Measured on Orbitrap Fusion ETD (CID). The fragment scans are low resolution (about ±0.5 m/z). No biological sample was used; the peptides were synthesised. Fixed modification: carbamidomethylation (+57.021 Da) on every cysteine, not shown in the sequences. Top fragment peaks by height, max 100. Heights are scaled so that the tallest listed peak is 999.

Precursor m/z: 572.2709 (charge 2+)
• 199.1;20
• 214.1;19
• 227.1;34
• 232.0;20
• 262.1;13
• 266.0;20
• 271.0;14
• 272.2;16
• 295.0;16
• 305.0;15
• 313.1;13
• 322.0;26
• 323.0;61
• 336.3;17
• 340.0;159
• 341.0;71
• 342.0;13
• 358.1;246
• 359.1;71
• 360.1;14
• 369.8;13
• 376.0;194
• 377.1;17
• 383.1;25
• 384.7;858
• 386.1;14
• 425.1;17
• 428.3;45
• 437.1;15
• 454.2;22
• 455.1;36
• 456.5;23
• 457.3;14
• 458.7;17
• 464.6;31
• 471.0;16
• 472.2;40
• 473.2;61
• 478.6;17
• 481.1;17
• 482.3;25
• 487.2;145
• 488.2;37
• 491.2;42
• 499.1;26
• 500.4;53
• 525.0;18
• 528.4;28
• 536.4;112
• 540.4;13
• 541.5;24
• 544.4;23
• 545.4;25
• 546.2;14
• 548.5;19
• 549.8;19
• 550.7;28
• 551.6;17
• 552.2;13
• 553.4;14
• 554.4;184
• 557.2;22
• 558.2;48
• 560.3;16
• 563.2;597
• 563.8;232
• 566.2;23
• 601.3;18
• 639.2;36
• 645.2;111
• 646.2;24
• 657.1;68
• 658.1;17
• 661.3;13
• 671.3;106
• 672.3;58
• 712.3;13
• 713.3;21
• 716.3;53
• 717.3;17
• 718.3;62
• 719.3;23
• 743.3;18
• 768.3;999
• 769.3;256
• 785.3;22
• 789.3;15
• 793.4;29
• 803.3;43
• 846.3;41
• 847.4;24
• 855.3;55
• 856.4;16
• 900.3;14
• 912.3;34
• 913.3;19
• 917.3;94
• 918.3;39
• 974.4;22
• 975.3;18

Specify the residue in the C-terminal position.
Arginine, R.

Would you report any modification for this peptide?
No modification to report.

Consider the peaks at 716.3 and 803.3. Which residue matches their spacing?
Gap: 87.0 | Match: serine (S) | Residue mass: 87.0

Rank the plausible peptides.
- PENSASAQSPR: 0.99

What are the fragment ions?
227.1 b2, 487.2 y4, 488.2 y4 isotope, 499.1 b5, 563.2 parent-H2O++, 639.2 b7-H2O, 645.2 y6, 646.2 y6 isotope, 657.1 b7, 658.1 b7 isotope, 716.3 y7, 717.3 y7 isotope, 768.3 b8-NH3, 769.3 b8-NH3 isotope, 803.3 y8, 855.3 b9-NH3, 856.4 b9-NH3 isotope, 917.3 y9, 918.3 y9 isotope

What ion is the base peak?
m/z 768.3 represents b8-NH3, namely the first 8 residues (PENSASAQ), charge 1+ after loss of ammonia.

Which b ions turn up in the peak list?
b2, b5 and b7.